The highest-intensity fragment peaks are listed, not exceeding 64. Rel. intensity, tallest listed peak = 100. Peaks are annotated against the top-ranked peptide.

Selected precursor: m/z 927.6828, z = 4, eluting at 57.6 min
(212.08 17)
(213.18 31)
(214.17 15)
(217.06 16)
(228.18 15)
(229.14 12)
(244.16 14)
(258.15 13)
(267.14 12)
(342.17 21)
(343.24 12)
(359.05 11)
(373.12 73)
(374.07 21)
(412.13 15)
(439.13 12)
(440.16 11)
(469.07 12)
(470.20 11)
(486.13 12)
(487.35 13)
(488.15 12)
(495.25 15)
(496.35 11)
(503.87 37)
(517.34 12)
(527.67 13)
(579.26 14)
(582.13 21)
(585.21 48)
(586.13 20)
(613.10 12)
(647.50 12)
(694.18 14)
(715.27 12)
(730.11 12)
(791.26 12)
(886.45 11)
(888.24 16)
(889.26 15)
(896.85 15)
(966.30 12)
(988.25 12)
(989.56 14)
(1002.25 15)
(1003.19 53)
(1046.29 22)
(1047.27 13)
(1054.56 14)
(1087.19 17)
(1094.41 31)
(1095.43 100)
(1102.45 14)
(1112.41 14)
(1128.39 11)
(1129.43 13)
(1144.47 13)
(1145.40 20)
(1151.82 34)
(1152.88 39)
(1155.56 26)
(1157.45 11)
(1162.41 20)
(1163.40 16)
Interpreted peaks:
- y3, 373.12
- y5, 585.21
- y8, 888.24
- y10, 1102.45
- y16²⁺, 896.85
- y19²⁺, 1046.29
- y20²⁺, 1094.41
- y20³⁺, 730.11
- y21²⁺, 1151.82
- b5, 579.26
- b6, 694.18
- b10, 1162.41
- y2-H2O, 258.15
- b10-H2O, 1144.47
- b10-NH3, 1145.40
- y3 M+1, 374.07
- y5 M+1, 586.13
- b10 M+1, 1163.40
Peptide: FGENMDGPWQMINPSPDVQLHVIDVSSEPDPEK (90%)
Modifications: none
Formula: C162H243N41O55S2
Intensity explained: 34%
Backbone bonds with an ion: 11 of 32
Species: Bacillus subtilis
Neutral mass: 3706.702 Da
Order not fixed by the main ion series: F1-M5, G7-Q10, M11-I12, S15-D17, V18-I23, D24-V25, S26-E28, P29-D30, P31-K33

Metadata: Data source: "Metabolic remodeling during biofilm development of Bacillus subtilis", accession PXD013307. Taxonomy: Bacillus subtilis subsp. subtilis NCIB 3610 = ATCC 6051 = DSM 10. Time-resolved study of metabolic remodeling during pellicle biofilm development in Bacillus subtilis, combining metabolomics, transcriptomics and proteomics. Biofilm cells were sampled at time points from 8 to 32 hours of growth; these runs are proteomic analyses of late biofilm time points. Proteolysis: trypsin. MS2 fragmentation method: HCD. Fragments were measured at unit resolution, so match them within 0.5 m/z.